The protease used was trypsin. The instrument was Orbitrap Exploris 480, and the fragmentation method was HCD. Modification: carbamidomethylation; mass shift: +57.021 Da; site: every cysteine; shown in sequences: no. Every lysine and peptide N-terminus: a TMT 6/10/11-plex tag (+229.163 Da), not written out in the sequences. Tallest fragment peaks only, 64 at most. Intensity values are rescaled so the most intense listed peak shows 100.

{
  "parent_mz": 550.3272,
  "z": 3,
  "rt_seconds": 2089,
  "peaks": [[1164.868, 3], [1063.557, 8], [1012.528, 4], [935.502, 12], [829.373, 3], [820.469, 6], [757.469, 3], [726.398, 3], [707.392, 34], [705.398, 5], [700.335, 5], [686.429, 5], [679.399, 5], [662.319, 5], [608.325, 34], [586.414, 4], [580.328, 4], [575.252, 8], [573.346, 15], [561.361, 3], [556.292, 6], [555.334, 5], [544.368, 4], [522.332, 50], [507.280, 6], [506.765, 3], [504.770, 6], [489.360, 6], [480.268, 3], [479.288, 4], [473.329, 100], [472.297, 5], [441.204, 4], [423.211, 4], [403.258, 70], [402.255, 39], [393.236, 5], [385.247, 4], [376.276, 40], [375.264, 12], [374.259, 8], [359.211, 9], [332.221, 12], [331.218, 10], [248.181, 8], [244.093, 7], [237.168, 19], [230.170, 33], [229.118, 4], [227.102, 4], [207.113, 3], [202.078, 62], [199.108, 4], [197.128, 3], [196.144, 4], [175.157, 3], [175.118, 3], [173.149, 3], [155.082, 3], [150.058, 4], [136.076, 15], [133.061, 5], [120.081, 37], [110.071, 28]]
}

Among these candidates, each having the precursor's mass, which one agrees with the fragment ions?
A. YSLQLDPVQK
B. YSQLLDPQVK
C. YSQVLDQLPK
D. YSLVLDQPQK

Option C. The counts of b and y ions that match are 3 for A, 4 for B, 11 for C and 4 for D.

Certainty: 99%
Labelled peaks:
- 136.076: Imm-Y
- 230.170: cleaved tag
- 237.168: y2²⁺
- 376.276: y1
- 393.236: b1
- 473.329: y2
- 480.268: b2
- 580.328: a3
- 586.414: y3
- 608.325: b3
- 679.399: a4
- 707.392: b4
- 820.469: b5
- 935.502: b6
- 1063.557: b7